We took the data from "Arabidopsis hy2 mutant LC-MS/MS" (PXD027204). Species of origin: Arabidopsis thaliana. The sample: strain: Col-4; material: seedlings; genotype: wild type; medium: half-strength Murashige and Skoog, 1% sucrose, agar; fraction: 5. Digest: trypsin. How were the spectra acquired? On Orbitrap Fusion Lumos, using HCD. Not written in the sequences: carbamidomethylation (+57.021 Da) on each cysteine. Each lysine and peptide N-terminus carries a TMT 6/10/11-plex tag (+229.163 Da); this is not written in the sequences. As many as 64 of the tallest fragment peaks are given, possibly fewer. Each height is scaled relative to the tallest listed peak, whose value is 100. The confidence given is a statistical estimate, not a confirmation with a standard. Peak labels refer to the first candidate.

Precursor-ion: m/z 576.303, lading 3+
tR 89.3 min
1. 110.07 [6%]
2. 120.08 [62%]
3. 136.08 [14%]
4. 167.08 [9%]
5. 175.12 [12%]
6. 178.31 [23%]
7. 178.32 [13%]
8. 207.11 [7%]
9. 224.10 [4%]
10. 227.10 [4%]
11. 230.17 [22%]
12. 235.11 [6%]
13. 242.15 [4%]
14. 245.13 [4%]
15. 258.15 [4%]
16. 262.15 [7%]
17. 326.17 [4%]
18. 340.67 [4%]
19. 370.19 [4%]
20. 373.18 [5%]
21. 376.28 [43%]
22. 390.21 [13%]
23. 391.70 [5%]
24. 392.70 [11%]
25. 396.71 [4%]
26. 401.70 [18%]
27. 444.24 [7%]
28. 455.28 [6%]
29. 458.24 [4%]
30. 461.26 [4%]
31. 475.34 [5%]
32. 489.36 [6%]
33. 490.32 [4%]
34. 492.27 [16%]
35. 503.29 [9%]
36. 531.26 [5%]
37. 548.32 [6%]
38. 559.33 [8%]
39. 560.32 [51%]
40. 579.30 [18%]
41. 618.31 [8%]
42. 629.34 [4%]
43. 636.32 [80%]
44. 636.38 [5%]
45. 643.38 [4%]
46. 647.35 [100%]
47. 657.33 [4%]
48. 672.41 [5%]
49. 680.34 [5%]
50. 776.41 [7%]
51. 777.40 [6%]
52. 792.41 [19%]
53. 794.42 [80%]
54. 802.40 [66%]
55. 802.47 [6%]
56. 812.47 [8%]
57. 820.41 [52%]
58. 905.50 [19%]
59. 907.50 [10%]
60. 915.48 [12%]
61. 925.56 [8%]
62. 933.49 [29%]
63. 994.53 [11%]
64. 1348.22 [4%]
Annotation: y6 at 647.35, b4 at 636.32, y7 at 794.42, b6-H2O at 802.40, imm. F at 120.08, b6 at 820.41, y5 at 560.32, b7 at 933.49, tag ion at 230.17, a6 at 792.41, a7 at 905.50, b3 at 579.30, b2 at 492.27, y3 at 390.21, b7-H2O at 915.48, y1 at 175.12, y9 at 994.53, y8 at 907.50, y4 at 503.29, b4-H2O at 618.31, y2 at 262.15, internal FS-CO at 207.11, y7-H2O at 776.41, internal FS at 235.11, y3-NH3 at 373.18, internal LQ at 242.15, internal SGL at 258.15, y2-NH3 at 245.13, y6-H2O at 629.34
Likeliest peptide: FDSGPSLFSGLQSR (almost certain, 99%)
PTMs: only the fixed ones
Calculated monoisotopic mass: 1725.8889 Da
Backbone bonds with an ion: 12 of 13
Residues whose order the peaks leave open: F1-D2